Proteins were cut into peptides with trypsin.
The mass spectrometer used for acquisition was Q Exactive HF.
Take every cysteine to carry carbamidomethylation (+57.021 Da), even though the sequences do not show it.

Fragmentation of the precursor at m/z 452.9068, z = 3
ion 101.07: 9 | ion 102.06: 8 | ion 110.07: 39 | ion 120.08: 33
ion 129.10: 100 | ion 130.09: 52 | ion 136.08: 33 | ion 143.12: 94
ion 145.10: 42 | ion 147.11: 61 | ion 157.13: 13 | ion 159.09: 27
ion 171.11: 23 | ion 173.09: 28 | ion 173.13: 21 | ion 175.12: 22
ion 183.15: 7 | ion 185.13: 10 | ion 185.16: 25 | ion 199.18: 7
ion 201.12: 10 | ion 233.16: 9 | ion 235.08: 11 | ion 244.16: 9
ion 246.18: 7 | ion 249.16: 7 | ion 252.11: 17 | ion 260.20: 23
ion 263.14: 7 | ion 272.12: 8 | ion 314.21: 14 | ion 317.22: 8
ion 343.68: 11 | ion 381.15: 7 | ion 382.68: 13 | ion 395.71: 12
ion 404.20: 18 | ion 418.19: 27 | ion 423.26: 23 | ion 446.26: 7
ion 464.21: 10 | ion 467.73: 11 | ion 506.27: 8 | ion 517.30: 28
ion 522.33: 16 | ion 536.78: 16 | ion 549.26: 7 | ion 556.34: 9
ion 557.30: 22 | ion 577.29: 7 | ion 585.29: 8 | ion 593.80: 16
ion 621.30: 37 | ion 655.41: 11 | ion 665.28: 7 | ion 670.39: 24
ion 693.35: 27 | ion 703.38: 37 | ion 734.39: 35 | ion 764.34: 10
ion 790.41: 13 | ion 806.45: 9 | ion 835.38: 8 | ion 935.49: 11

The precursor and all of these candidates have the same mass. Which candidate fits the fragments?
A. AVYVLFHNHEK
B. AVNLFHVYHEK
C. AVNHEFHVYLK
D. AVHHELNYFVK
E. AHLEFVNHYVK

C, sequence AVNHEFHVYLK. b and y ions with a match: 3 for A, 4 for B, 13 for C, 4 for D and 2 for E.

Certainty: near certain, 99%
Annotated peaks: 102.06 = E immonium; 110.07 = H immonium; 120.08 = F immonium; 129.10 = y1-H2O; 130.09 = y1-NH3; 136.08 = Y immonium; 143.12 = a2; 147.11 = y1; 171.11 = b2; 252.11 = int(NH); 260.20 = y2; 263.14 = int(VY); 381.15 = int(NHE); 404.20 = b4-H2O; 418.19 = b7 2+; 423.26 = y3; 467.73 = b8 2+; 522.33 = y4; 536.78 = y8 2+; 549.26 = b9 2+; 585.29 = y9-NH3 2+; 593.80 = y9 2+; 806.45 = y6; 835.38 = b7; 935.49 = y7
Probably mixed in: KKVAEVWAEAVK/3 at m/z 453.27, with 246.18 = y2; 317.22 = y3; 446.26 = y4; 556.34 = b5; 655.41 = b6; 703.38 = y6